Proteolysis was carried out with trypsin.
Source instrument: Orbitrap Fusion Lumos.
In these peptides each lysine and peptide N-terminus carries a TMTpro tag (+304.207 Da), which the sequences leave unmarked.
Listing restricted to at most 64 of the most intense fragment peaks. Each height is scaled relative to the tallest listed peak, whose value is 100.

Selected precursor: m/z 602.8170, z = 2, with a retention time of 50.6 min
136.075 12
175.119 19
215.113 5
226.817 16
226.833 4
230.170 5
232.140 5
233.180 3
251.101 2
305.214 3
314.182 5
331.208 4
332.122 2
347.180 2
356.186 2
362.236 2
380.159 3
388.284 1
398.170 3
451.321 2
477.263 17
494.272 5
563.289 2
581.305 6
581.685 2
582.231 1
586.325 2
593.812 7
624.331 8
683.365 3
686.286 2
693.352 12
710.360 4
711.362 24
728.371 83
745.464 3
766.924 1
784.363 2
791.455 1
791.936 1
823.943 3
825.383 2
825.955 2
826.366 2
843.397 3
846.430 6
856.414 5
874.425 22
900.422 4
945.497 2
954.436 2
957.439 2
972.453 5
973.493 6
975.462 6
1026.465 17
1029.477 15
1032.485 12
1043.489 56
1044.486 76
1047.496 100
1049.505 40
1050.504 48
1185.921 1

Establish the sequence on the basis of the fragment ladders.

The precursor m/z of 602.8170 at charge 2+ translates to a neutral mass of 1203.619 Da.

Starting from water plus a proton (19.018), the y series reads from the C-terminus:
y1 175.119: +156.101 = R
y2 232.140: +57.021 = G
y3 331.208: +99.068 = V
y4 494.272: +163.064 = Y
y5 581.305: +87.033 = S
y6 728.371: +147.066 = F
y7 843.397: +115.026 = D
What remains between the final y ion and the whole peptide (MH+)? 361.23 = G with the terminal +304.21

Reading from the N-terminal end, the b series starts at a proton (1.007):
b1 362.236: +361.229 = G with the terminal +304.21
b2 477.263: +115.027 = D
b3 624.331: +147.068 = F
b4 711.362: +87.031 = S
b5 874.425: +163.063 = Y
b6 973.493: +99.068 = V
Last b -> MH+ - H2O (whole peptide): 213.12 = a gap, perhaps G + R, or N + V

Match: GDFSYVGR, calculated mass 1203.621 Da.

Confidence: very high, 99%
What each peak is: [(136.075, "immonium Y"), (175.119, "y1"), (215.113, "y2-NH3"), (232.140, "y2"), (305.214, "cleaved tag"), (314.182, "y3-NH3"), (331.208, "y3"), (362.236, "b1"), (380.159, "FSY-H2O internal"), (398.170, "FSY internal"), (477.263, "b2"), (494.272, "y4"), (563.289, "y5-H2O"), (581.305, "y5"), (593.812, "prec-H2O++"), (624.331, "b3"), (683.365, "a4"), (693.352, "b4-H2O"), (710.360, "y6-H2O"), (711.362, "b4"), (728.371, "y6"), (825.383, "y7-H2O"), (826.366, "y7-NH3"), (843.397, "y7"), (846.430, "a5"), (856.414, "b5-H2O"), (874.425, "b5"), (945.497, "a6"), (973.493, "b6")]